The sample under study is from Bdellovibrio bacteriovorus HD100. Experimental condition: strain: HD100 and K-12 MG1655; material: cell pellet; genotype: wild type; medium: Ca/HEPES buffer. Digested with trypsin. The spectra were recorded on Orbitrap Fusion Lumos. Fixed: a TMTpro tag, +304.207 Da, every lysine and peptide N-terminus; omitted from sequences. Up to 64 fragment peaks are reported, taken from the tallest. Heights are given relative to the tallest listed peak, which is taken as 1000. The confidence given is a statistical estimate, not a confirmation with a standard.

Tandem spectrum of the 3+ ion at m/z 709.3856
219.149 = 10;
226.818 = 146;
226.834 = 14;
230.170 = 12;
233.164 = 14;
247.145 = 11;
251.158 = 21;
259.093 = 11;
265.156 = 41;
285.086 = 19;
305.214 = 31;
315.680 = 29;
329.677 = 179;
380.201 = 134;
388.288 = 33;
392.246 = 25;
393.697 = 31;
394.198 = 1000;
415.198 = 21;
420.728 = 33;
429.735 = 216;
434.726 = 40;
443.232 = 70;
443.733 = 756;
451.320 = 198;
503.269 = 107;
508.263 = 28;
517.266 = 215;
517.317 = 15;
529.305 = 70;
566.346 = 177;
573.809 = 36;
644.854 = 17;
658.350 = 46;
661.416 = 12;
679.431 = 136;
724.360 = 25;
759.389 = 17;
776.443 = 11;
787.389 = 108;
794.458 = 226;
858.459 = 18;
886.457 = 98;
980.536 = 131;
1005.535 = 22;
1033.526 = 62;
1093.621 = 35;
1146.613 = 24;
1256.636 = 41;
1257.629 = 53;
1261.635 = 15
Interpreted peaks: y1 451.320, y2 566.346, y3 679.431, y4 794.458, y5 980.536, y6 1093.621, b1 392.246, b2 529.305, b2++ 265.156, b3 658.350, b3++ 329.677, b4 787.389, b4++ 394.198, b5 886.457, b5++ 443.733, b6 1033.526, b6++ 517.266, b7 1146.613, b7++ 573.809, b9++ 724.360, y3-H2O 661.416, y4-H2O 776.443, b5-H2O++ 434.726, b6-H2O++ 508.263, a5 858.459, a6 1005.535, int. VF-CO 219.149, int. VF 247.145, int. EE 259.093, int. LWD 415.198, whole tag 305.214
Suggested sequence: SHEEVFLWDLDK - weak; or SHEEVFIWDLDK - weak
Observed mass: 2125.135 Da